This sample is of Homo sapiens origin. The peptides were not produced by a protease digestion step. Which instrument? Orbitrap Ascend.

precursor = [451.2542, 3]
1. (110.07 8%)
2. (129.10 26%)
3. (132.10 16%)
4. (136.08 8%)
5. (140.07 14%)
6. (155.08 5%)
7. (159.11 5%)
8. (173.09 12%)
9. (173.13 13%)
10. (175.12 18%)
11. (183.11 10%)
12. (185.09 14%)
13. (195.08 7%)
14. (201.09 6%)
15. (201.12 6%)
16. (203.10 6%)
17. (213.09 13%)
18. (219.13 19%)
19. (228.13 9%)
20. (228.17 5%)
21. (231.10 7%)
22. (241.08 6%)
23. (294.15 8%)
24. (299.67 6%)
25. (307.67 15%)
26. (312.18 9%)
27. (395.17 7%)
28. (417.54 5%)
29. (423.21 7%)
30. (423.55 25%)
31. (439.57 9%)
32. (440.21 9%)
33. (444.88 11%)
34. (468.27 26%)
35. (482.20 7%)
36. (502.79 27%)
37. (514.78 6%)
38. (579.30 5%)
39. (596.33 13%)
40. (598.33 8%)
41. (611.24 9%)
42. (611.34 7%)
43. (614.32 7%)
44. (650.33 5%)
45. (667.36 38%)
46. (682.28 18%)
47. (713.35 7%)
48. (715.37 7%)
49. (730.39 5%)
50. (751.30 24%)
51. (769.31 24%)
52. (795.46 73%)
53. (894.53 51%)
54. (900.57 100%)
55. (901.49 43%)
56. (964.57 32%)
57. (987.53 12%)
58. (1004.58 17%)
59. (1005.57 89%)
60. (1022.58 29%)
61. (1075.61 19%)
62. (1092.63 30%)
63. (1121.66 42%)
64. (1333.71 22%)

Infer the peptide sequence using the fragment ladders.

The precursor sits at m/z 451.2542 with charge 3+, so the neutral mass is 1350.741 Da.

For the y series, read from the C-terminus and start from water plus a proton (19.018):
y1 175.12: +156.10 = R
y2 312.18: +137.06 = H
y(n) 468.27: +156.09 = possibly R, or G + V
y(n) 596.33: +128.06 = Q
y(n) 667.36: +71.03 = A
y(n) 795.46: +128.10 = K
y(n) 894.53: +99.07 = V
y(n) 1022.58: +128.05 = Q
y(n) 1121.66: +99.08 = V
From: last y ion; to: whole peptide (MH+); difference: 230.09 = possibly E + T

These steps get as far as [gap 230.09]VQVKAQ[gap 156.09]HR, leaving the gaps open.

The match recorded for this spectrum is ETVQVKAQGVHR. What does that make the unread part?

230.09: ET, 230.090 by calculation
156.09: GV, 156.090 by calculation
Peptide mass: 1350.737 Da (calculated).

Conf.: confident
Ions assigned: 110.07 imm. H, 175.12 y1, 203.10 a2, 213.09 b2-H2O, 231.10 b2, 312.18 y2, 440.21 b4-H2O, 468.27 y4, 579.30 y5-NH3, 596.33 y5, 650.33 y6-NH3, 667.36 y6, 795.46 y7, 894.53 y8, 1005.57 y9-NH3, 1022.58 y9, 1121.66 y10